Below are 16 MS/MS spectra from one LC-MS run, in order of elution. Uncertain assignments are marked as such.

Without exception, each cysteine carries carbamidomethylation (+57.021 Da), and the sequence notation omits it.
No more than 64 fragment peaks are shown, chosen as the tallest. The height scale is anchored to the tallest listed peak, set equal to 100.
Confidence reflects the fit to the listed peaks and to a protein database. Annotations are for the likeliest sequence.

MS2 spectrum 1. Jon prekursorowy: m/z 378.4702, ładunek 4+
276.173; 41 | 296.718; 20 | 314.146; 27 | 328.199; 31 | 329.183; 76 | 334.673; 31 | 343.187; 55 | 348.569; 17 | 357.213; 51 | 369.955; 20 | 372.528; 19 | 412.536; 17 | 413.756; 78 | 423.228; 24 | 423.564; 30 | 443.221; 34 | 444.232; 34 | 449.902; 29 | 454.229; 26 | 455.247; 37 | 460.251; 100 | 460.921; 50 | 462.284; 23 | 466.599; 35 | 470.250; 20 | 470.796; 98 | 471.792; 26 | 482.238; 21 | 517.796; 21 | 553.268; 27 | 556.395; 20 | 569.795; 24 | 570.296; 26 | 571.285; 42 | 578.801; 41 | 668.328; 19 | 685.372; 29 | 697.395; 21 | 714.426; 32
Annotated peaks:
- y(4), 460.251
- y(6), 685.372
- y(6)++, 343.187
- y(10)++, 578.801
- y(12)+++, 466.599
- b(7)++, 413.756
- b(7)+++, 276.173
- b(8)++, 462.284
- y(3)-H2O, 328.199
- y(3)-NH3, 329.183
- y(4)-NH3, 443.221
- y(5)-NH3, 571.285
- y(6)-NH3, 668.328
- y(6)-NH3++, 334.673
- y(10)-H2O++, 569.795
- y(10)-NH3++, 570.296
- b(9)-NH3++, 517.796
- int(NQA), 314.146
- int(KEV), 357.213
Hits:
* LLKEVKDPQNQAK - 0.90

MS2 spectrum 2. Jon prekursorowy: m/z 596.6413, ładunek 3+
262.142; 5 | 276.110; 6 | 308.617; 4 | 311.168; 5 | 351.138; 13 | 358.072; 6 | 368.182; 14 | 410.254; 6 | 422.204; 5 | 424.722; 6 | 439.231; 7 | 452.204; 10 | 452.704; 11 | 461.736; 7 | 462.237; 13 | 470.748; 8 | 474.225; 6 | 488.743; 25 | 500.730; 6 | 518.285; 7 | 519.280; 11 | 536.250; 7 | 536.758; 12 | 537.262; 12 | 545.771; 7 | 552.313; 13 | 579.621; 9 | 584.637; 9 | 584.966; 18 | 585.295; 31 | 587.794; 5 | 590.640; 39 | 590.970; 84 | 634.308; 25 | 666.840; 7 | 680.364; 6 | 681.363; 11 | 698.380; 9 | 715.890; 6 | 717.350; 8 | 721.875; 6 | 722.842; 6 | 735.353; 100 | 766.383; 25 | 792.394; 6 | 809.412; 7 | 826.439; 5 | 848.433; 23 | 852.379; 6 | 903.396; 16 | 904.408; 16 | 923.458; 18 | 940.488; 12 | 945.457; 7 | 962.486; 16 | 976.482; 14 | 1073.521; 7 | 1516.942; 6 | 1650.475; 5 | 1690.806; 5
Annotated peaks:
- y(2), 262.142
- y(4), 519.280
- y(5), 634.308
- y(6), 735.353
- y(6)++, 368.182
- y(7), 848.433
- y(7)++, 424.722
- y(8), 962.486
- y(9)++, 545.771
- y(11)++, 666.840
- y(13)++, 766.383
- b(6), 698.380
- b(7), 826.439
- b(8), 940.488
- b(8)++, 470.748
- y(6)-H2O, 717.350
- y(8)-NH3, 945.457
- y(9)-NH3, 1073.521
- y(9)-H2O++, 536.758
- y(9)-NH3++, 537.262
- b(3)-NH3, 311.168
- b(4)-NH3, 439.231
- b(5)-NH3, 552.313
- b(6)-H2O, 680.364
- b(6)-NH3, 681.363
- b(7)-NH3, 809.412
- b(8)-NH3, 923.458
- b(8)-H2O++, 461.736
- b(8)-NH3++, 462.237
- b(9)-H2O++, 518.285
- precursor-H2O+++, 590.640
- precursor-NH3+++, 590.970
Hits:
* QKAQLEQNITDEKDK - 0.99

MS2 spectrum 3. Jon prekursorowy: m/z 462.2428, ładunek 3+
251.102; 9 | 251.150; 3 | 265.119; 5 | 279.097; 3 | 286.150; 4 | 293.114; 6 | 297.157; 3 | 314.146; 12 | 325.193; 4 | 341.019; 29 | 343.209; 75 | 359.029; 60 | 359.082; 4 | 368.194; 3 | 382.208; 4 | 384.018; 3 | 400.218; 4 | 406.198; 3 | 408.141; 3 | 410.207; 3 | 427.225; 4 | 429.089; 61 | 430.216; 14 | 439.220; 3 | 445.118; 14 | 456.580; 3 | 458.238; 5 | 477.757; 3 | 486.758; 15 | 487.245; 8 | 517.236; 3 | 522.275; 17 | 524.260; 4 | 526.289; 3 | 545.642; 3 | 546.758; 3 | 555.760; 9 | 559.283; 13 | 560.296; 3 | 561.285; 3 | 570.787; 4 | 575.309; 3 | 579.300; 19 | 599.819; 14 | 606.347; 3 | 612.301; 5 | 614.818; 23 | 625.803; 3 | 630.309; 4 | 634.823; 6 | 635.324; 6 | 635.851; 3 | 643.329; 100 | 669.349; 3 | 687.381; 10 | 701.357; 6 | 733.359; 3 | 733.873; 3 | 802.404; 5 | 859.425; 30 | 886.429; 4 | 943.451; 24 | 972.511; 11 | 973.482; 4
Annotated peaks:
- y(3), 343.209
- y(4), 458.238
- y(5), 559.283
- y(6), 687.381
- y(7), 802.404
- y(8), 859.425
- y(8)++, 430.216
- y(9), 972.511
- y(9)++, 486.758
- y(10)++, 522.275
- y(11)++, 579.300
- y(12)++, 614.818
- y(13)++, 643.329
- y(9)-H2O++, 477.757
- y(11)-NH3++, 570.787
- b(12)-H2O++, 561.285
- int(GANA), 314.146
Hits:
* VGANALGDKTDPAR - 0.99

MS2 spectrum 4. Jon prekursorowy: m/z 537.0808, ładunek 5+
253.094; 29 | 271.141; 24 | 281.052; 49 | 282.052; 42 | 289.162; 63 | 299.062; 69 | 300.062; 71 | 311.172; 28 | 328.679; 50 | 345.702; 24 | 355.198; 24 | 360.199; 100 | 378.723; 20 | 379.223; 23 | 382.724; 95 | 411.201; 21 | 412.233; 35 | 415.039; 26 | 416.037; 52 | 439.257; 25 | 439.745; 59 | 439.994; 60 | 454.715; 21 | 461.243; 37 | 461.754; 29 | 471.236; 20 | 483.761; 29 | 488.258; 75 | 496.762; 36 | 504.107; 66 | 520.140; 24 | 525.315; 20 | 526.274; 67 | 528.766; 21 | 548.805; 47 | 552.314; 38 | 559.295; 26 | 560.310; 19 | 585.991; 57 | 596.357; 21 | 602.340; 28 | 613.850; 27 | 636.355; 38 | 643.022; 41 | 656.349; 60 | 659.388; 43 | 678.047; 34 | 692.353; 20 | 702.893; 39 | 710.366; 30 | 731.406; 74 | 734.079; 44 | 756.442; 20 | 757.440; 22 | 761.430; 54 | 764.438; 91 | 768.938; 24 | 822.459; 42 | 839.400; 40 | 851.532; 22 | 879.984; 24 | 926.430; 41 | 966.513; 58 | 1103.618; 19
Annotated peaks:
- y(3), 412.233
- y(4), 525.315
- y(5), 596.357
- y(7), 764.438
- y(7)++, 382.724
- y(18)+++, 585.991
- b(5), 526.274
- b(7), 710.366
- b(8), 839.400
- b(9), 926.430
- b(7)-H2O, 692.353
- b(8)-H2O++, 411.201
- b(9)-H2O++, 454.715
- int(AAAP), 311.172
- int(EKP), 355.198
Hits:
* RPANSPSESPAAEKPNAAAAPAAIHQK - 0.90

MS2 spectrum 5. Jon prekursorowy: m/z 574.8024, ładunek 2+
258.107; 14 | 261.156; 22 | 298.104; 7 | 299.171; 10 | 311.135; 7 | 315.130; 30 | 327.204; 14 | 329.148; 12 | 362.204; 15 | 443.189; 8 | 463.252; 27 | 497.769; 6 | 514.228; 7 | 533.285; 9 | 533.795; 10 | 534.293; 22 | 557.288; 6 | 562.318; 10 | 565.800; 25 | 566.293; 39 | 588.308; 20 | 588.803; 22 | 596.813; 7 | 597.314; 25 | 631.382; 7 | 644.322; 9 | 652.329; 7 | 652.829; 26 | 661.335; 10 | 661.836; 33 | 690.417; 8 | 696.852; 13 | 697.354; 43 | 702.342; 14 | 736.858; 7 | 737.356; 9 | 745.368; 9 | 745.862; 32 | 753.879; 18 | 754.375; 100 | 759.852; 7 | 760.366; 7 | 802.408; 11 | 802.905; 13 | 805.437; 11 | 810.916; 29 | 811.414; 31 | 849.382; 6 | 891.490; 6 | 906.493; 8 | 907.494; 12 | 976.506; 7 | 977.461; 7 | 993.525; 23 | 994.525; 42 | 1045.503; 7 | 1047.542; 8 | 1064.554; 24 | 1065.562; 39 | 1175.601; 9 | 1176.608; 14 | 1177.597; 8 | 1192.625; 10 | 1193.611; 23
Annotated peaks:
- y(5), 631.382
- y(7), 891.490
- b(2), 258.107
- precursor-H2O++, 565.800
- precursor-NH3++, 566.293
Hits:
* QELM[Oxidation]DQLKK - 0.90
Probably co-isolated: VLNAEQASTDKVTTNK (3+), giving y(2) 261.156, b(3) 327.204, y(3) 362.204, y(4) 463.252, y(5) 562.318, y(6) 690.417, y(7) 805.437, y(8) 906.493, y(9) 993.525, y(10) 1064.554, y(11) 1192.625

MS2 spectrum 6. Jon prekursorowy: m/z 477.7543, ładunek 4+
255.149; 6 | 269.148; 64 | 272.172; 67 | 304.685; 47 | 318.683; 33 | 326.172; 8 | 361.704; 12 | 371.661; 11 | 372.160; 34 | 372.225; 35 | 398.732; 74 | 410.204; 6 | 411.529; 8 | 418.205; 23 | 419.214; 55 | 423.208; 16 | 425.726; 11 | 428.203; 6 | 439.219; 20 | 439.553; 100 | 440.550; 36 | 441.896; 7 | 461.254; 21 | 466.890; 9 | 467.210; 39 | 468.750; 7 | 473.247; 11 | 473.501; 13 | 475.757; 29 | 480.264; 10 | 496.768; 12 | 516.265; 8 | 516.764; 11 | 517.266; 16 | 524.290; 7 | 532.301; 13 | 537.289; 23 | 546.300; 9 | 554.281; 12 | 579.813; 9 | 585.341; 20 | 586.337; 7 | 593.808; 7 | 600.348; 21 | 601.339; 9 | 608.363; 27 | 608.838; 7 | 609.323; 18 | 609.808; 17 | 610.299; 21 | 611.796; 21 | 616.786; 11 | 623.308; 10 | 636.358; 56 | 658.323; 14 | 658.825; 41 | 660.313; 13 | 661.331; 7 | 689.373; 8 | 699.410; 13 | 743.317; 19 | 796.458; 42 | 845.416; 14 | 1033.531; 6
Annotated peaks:
- y(4), 418.205
- y(5), 546.300
- y(6), 661.331
- y(8), 845.416
- y(8)++, 423.208
- y(11)++, 593.808
- y(12)+++, 441.896
- b(5), 585.341
- b(6)++, 361.704
- b(7)++, 419.214
- b(8)++, 475.757
- b(9)++, 532.301
- b(7)-H2O++, 410.204
- precursor-H2O++++, 473.247
- precursor-NH3++++, 473.501
Hits:
* RVVTEHDILPSDKGDAR - 0.99
Probably co-isolated: RVSHGVPVEVPAGK (3+), giving y(4) 372.225, b(5) 537.289, b(6) 636.358, y(7) 699.410, y(8) 796.458

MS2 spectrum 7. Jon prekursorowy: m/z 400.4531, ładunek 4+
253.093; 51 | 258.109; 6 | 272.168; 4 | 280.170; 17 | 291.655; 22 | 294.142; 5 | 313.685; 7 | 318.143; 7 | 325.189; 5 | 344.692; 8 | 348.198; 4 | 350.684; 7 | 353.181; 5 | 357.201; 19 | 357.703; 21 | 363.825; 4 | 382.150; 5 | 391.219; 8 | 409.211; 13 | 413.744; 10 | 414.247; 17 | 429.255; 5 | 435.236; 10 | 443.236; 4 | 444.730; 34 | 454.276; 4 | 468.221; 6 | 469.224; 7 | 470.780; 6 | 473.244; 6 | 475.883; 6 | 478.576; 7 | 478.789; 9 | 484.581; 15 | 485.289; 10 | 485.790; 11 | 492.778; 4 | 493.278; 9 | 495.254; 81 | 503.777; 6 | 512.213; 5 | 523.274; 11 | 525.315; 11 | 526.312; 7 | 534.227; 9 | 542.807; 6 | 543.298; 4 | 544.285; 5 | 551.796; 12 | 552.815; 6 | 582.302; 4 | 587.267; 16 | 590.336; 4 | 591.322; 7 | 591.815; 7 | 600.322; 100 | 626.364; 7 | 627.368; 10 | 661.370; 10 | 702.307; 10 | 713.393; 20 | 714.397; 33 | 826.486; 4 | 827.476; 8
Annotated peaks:
- y(4)++, 280.170
- y(5)++, 344.692
- y(6)++, 409.211
- y(7)++, 444.730
- y(8)++, 495.254
- y(9)++, 551.796
- y(10)++, 600.322
- y(12)+++, 484.581
- y(3)-NH3, 443.236
- y(10)-H2O++, 591.322
- y(10)-NH3++, 591.815
- b(3)-H2O, 382.150
Hits:
* FDHPITAEEVRER - 0.99

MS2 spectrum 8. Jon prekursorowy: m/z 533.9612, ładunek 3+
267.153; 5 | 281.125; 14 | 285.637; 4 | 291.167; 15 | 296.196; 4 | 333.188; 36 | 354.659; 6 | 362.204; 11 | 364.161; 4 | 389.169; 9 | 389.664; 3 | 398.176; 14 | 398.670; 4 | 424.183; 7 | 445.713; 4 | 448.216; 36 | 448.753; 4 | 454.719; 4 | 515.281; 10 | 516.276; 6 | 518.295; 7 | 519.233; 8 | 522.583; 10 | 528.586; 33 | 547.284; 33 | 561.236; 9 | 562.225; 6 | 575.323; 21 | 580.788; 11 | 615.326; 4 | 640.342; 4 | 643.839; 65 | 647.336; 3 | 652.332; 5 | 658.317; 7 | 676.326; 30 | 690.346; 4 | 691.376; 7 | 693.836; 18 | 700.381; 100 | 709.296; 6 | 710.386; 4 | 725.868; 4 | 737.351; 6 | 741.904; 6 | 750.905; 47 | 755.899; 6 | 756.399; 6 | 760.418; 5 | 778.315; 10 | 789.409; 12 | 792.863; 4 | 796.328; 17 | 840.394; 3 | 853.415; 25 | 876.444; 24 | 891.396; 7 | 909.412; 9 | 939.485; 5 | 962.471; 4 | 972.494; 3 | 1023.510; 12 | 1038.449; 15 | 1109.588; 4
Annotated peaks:
- y(3), 291.167
- y(4), 362.204
- y(6), 518.295
- y(7), 647.336
- y(8), 760.418
- y(10), 972.494
- y(12)++, 615.326
- y(13)++, 643.839
- y(14)++, 700.381
- y(15)++, 750.905
- y(14)-H2O++, 691.376
- y(15)-H2O++, 741.904
- b(3)-H2O, 296.196
Hits:
* VTLGTRPDLEGVASGK - 0.99
Probably co-isolated: QSPEHFSLEVDGTR (3+), giving y(3) 333.188, y(4) 448.216, y(5) 547.284, y(6) 676.326, y(7) 789.409, y(8) 876.444, y(9) 1023.510

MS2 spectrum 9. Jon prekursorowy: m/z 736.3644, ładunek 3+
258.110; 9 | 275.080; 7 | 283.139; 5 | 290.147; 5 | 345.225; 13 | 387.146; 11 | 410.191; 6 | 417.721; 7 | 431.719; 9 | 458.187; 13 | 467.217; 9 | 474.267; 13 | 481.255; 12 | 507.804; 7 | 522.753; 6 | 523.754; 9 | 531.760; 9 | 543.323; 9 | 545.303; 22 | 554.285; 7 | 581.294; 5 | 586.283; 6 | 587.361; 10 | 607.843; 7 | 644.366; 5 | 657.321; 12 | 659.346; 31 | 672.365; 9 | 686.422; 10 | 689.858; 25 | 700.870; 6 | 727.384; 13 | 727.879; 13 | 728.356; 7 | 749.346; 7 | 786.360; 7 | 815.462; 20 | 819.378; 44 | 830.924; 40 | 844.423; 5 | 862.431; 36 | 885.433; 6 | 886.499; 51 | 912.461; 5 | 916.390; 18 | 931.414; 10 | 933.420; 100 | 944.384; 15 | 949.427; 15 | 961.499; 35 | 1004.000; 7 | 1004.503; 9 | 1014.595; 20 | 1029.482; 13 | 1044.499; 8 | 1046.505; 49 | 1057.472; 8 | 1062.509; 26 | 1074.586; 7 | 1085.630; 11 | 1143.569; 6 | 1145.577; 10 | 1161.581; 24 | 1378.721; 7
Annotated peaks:
- y(3), 345.225
- y(4), 474.267
- y(5), 545.303
- y(6), 659.346
- y(7), 819.378
- y(7)++, 410.191
- y(8), 933.420
- y(8)++, 467.217
- y(9), 1046.505
- y(9)++, 523.754
- y(10), 1145.577
- y(18)++, 1004.000
- b(9), 949.427
- b(10), 1062.509
- b(10)++, 531.760
- b(11), 1161.581
- b(11)++, 581.294
- y(8)-NH3, 916.390
- y(9)-NH3, 1029.482
- b(9)-H2O, 931.414
- b(10)-H2O, 1044.499
- b(10)-H2O++, 522.753
- b(11)-H2O, 1143.569
- int(NC), 275.080
- y(18)++ iso1, 1004.503
Hits:
* EAPGYKDSTLVINCNAEVAR - 0.99

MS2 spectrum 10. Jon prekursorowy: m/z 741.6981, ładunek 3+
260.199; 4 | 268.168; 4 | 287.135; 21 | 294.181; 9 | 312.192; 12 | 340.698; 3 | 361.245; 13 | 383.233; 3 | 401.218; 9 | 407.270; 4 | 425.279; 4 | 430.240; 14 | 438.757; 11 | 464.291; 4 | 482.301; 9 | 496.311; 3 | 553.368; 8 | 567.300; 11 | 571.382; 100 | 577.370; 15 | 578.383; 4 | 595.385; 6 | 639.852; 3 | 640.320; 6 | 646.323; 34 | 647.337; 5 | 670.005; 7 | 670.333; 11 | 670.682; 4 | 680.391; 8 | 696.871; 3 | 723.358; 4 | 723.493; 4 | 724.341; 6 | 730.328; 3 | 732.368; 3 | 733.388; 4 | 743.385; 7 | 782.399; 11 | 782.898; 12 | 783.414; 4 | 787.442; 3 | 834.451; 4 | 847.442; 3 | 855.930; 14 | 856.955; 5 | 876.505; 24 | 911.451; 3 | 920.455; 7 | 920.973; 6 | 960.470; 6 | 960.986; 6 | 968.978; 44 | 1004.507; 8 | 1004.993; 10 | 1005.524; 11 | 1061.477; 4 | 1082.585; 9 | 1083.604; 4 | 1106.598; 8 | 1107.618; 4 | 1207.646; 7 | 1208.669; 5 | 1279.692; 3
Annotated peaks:
- y(4), 430.240
- y(5), 567.300
- y(6), 680.391
- y(6)++, 340.698
- y(8), 876.505
- y(8)++, 438.757
- y(10), 1106.598
- y(11), 1207.646
- y(12)++, 639.852
- y(13)++, 696.871
- y(15)++, 782.399
- y(16)++, 855.930
- y(17)++, 920.455
- y(18)++, 968.978
- y(18)+++, 646.323
- y(19)++, 1004.507
- y(19)+++, 670.005
- b(3), 287.135
- y(17)-H2O++, 911.451
- y(18)-NH3++, 960.470
- y(15)++ iso1, 782.898
Hits:
* TNAPEFGNNATTEPVLHGPTR - 0.99

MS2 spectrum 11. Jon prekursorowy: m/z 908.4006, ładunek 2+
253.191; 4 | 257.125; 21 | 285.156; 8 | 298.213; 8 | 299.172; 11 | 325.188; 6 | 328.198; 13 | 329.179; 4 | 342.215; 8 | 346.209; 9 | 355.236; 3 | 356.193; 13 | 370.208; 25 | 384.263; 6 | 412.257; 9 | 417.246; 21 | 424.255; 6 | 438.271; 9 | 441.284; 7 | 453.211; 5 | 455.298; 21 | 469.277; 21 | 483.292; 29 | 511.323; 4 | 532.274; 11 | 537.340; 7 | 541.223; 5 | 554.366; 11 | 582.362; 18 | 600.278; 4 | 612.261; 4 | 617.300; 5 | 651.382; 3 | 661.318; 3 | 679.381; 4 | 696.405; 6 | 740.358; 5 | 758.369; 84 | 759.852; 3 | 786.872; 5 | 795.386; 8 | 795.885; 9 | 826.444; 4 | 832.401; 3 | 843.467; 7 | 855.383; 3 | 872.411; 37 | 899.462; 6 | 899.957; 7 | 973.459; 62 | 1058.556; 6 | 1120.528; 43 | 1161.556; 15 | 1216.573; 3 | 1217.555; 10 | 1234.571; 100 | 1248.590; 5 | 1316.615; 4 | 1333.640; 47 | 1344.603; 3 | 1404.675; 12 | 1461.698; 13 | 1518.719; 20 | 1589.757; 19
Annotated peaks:
- y(10), 1161.556
- y(11), 1248.590
Hits:
* SAYDMSPGEFEVEAQR - 0.60

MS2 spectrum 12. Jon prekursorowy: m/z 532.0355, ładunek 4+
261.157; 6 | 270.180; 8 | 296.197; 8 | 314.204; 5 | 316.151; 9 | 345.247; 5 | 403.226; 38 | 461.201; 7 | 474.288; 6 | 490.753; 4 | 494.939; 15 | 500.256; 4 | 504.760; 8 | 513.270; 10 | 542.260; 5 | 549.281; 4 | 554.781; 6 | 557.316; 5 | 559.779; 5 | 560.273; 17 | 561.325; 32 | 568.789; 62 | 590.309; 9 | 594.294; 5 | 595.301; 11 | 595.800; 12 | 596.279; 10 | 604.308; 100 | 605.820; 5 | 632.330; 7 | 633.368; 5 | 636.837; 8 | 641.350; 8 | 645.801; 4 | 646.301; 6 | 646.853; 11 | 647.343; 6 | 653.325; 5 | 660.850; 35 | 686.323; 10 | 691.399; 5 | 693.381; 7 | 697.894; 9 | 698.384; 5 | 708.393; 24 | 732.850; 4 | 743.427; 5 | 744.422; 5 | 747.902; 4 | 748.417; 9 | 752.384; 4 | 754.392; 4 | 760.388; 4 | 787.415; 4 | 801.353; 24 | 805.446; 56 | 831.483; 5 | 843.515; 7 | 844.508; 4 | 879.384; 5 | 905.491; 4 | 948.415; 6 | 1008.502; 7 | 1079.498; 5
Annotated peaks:
- y(3), 345.247
- y(4), 474.288
- y(5), 561.325
- y(6), 708.393
- y(7), 805.446
- y(7)++, 403.226
- b(9), 1008.502
- b(9)++, 504.760
- b(10)++, 568.789
- b(11)++, 604.308
- b(12)++, 660.850
- b(16)+++, 594.294
- b(10)-H2O++, 559.779
- b(10)-NH3++, 560.273
- b(11)-H2O++, 595.301
- b(11)-NH3++, 595.800
- int(SEV), 316.151
- int(PFSE), 461.201
Hits:
* KTVLDAQDHQALPFSEVVK - 0.90

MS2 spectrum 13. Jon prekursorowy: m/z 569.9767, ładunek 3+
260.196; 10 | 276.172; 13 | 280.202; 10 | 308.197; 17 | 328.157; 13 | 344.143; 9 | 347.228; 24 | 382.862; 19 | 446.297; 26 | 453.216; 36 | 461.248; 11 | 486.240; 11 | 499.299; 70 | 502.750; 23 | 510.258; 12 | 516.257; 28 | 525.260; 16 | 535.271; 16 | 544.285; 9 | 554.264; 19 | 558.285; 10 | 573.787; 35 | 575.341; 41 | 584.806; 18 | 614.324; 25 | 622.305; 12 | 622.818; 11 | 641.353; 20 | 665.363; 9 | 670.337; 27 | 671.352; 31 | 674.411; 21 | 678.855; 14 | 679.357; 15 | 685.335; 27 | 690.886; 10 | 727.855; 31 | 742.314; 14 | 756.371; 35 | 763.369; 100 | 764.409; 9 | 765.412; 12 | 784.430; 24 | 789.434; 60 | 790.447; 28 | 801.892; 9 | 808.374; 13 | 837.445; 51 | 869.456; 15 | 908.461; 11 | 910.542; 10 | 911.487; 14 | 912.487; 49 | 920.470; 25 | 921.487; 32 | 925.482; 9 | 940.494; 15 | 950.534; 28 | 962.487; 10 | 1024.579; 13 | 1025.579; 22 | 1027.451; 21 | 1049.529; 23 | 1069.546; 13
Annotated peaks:
- y(4), 486.240
- y(6), 685.335
- y(7), 756.371
- y(8), 869.456
- y(9), 940.494
- y(10), 1069.546
- y(10)++, 535.271
- y(11)++, 584.806
- y(12)++, 641.353
- y(13)++, 690.886
- b(4), 328.157
Hits:
* AGAQVIVEALAAQSHSR - 0.90
Probably co-isolated: AAVPSHYHVSPPLMDVEVSLK (4+), giving y(2) 260.196, y(3) 347.228, y(4) 446.297, y(5) 575.341, y(6) 674.411, y(7) 789.434, y(8) 920.470, b(9) 962.487

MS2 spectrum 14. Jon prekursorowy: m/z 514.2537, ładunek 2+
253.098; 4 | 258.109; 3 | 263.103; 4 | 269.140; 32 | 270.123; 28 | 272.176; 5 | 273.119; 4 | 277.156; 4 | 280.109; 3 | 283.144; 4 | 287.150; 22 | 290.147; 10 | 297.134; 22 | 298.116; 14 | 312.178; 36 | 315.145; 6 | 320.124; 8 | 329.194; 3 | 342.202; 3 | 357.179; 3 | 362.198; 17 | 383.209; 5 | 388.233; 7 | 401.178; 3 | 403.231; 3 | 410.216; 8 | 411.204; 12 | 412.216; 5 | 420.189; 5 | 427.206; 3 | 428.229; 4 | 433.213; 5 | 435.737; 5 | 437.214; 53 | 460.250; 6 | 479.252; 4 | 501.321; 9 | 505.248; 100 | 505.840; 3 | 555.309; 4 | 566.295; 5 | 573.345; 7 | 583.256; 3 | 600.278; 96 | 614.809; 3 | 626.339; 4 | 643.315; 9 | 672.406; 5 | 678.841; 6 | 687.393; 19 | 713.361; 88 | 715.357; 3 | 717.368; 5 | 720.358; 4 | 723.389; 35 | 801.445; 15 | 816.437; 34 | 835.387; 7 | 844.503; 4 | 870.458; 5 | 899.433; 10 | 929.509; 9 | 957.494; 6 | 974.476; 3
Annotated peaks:
- y(2), 290.147
- y(3), 437.214
- y(4), 600.278
- y(5), 713.361
- y(6), 899.433
- b(2), 315.145
- b(3), 428.229
- y(2)-NH3, 273.119
- y(3)-NH3, 420.189
- y(4)-NH3, 583.256
- b(2)-H2O, 297.134
- b(2)-NH3, 298.116
- b(3)-H2O, 410.216
- b(3)-NH3, 411.204
- a(2), 287.150
- precursor-H2O++, 505.248
- int(FD), 263.103
- int(LY), 277.156
Hits:
* QWLYFDR - 0.99
Probably co-isolated: LLEVLGEVR (2+), giving y(3) 403.231, y(4) 460.250, y(6) 672.406, y(7) 801.445

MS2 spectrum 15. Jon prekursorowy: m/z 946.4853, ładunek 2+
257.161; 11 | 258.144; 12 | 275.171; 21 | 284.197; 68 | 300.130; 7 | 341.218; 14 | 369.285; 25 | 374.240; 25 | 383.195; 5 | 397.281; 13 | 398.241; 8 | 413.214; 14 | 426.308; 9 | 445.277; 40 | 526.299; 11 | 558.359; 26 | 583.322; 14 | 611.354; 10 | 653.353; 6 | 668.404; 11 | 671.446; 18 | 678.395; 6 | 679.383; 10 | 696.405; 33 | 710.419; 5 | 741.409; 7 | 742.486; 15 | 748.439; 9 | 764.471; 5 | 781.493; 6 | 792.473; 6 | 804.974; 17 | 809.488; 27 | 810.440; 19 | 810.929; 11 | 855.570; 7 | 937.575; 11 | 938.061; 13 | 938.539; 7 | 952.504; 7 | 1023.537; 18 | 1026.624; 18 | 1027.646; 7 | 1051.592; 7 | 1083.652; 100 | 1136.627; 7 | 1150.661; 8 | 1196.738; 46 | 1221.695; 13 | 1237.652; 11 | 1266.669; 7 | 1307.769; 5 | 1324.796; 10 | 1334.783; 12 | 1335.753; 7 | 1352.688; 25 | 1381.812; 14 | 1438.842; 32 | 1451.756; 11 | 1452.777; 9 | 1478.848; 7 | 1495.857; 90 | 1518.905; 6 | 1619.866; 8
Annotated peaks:
- y(5), 653.353
- y(8), 952.504
- y(9), 1023.537
- y(10), 1136.627
- y(11), 1237.652
- y(12), 1352.688
- y(13), 1451.756
- y(15), 1619.866
- y(15)++, 810.440
Hits:
* GTNPAVDTLADALYTEIK - 0.45
* GTNPAVDTLADALYTELK - 0.45
I/L variants: identical fragment masses.
Probably co-isolated: IGLIGGGQIGGNLALLAVQK (2+), giving y(2) 275.171, b(3) 284.197, y(3) 374.240, b(4) 397.281, y(4) 445.277, y(5) 558.359, y(6) 671.446, b(8) 696.405, y(7) 742.486, b(9) 809.488, y(8) 855.570, y(11) 1083.652, b(13) 1150.661, y(12) 1196.738, b(14) 1221.695, y(13) 1324.796, b(15) 1334.783, y(14) 1381.812, y(15) 1438.842, y(16) 1495.857, b(17) 1518.905

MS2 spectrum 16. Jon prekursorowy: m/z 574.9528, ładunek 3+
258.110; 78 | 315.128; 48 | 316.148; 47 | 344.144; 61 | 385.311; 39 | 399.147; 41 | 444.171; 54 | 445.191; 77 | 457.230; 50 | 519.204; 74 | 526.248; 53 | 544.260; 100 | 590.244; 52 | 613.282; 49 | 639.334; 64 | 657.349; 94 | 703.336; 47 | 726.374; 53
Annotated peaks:
- y(5), 519.204
- y(6), 590.244
- y(7), 703.336
- b(3), 316.148
- b(4), 445.191
- b(5), 544.260
- b(6), 657.349
- y(2)-H2O, 258.110
- y(3)-H2O, 315.128
- y(4)-H2O, 444.171
- b(5)-H2O, 526.248
- b(6)-H2O, 639.334
- int(DEV), 344.144
- int(LDEV), 457.230
Hits:
* SLDEVILSYLAGEGEQ - 0.90

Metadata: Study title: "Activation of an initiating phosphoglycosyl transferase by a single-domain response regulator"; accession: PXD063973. Sample organism: Myxococcus xanthus DK 1622. The sample: strain: DK1622 background; material: cells. The peptides result from digestion with trypsin. Instrument = Orbitrap Exploris 480; fragmentation = HCD.